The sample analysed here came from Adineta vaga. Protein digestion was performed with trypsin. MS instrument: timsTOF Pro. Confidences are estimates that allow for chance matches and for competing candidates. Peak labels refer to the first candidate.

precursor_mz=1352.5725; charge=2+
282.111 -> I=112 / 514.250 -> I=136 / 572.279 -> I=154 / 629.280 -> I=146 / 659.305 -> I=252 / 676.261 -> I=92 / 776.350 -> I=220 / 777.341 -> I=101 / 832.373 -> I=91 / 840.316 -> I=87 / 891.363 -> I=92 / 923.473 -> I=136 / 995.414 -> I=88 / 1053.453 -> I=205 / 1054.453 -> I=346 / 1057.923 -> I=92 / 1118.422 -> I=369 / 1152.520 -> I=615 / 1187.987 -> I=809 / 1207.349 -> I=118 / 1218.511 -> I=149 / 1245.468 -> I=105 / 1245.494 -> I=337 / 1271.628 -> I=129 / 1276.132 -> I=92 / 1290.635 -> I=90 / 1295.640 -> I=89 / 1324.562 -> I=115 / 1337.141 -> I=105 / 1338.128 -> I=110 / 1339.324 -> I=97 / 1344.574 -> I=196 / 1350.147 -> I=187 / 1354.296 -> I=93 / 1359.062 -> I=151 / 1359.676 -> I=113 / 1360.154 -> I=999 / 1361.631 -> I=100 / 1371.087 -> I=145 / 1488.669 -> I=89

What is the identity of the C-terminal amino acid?
K, that is, lysine.

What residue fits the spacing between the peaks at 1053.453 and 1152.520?
They sit 99.067 apart, and that matches valine (V) (residue mass 99.068).

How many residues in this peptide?
The peptide is 23 residues long.

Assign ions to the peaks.
y4 572.279 | y5 +S 659.305 | y9 1118.422 | y20++ 1187.987 | y21++ +D 1245.494 | b5 514.250 | b6 +D 629.280 | b7 +F 776.350 | b9 +NY 1053.453 | b10 +V 1152.520 | b12 +GD 1324.562

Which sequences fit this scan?
- TLDPSDFNYVGDYVNDDDSYDFK (0.99)

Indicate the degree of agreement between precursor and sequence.
m/z calculated: 1352.5641. Resulting error: +6.2 ppm.